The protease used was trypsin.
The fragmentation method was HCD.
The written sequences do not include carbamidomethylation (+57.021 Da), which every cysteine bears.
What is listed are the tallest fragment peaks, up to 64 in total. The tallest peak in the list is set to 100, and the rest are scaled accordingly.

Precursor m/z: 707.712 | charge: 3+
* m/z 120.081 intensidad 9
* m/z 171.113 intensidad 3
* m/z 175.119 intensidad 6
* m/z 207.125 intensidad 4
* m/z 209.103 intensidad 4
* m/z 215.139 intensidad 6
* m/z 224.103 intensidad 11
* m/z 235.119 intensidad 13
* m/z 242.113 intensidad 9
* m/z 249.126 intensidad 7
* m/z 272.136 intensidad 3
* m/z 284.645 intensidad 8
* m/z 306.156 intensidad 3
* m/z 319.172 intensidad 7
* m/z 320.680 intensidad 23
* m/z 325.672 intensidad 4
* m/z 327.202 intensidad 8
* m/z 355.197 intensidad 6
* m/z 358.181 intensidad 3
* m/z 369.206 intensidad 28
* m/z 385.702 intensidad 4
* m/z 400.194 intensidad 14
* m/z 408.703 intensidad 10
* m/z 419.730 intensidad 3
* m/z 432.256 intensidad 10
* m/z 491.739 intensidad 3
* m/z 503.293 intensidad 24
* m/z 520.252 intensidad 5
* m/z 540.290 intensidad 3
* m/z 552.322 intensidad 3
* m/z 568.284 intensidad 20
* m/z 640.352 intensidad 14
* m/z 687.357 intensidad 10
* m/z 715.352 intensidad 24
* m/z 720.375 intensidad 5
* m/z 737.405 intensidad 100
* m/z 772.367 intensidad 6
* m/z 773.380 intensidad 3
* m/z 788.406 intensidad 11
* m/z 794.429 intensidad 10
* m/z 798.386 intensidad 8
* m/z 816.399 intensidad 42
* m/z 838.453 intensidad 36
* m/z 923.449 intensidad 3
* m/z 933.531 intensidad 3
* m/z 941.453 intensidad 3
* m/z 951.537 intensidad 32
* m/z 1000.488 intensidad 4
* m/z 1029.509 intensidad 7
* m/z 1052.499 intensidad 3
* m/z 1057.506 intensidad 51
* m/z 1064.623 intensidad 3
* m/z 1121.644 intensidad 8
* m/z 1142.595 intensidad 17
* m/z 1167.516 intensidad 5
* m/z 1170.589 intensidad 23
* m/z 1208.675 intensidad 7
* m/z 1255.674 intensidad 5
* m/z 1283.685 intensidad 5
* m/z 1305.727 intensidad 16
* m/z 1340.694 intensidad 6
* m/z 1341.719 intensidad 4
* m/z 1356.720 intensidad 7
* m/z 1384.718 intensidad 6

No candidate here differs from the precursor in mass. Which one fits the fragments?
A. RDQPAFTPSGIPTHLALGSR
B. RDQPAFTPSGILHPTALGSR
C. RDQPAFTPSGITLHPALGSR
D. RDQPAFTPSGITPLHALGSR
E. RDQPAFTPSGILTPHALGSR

The answer is E. Looking at matched b and y ions, we get 21 for A, 24 for B, 24 for C, 23 for D and 29 for E.

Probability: 0.99
Peak labels: 175.119 y1, 319.172 y3, 432.256 y4, 503.293 y5, 640.352 y6, 320.680 y6++, 737.405 y7, 369.206 y7++, 838.453 y8, 419.730 y8++, 951.537 y9, 1064.623 y10, 1121.644 y11, 1208.675 y12, 1305.727 y13, 272.136 b2, 400.194 b3, 249.126 b4++, 568.284 b5, 284.645 b5++, 715.352 b6, 358.181 b6++, 816.399 b7, 408.703 b7++, 1000.488 b9, 1057.506 b10, 1170.589 b11, 1283.685 b12, 1384.718 b13, 720.375 y7-NH3, 933.531 y9-H2O, 552.322 y11-H2O++, 798.386 b7-H2O, 491.739 b9-H2O++, 520.252 b10-H2O++, 540.290 a5, 687.357 a6, 788.406 a7, 1029.509 a10, 1142.595 a11, 1255.674 a12, 1356.720 a13, 171.113 internal GI, 207.125 internal PH-CO, 209.103 internal HA, 215.139 internal LT, 224.103 internal PSG-H2O, 235.119 internal PH, 242.113 internal PSG, 306.156 internal PHA, 355.197 internal PSGI, 120.081 F immonium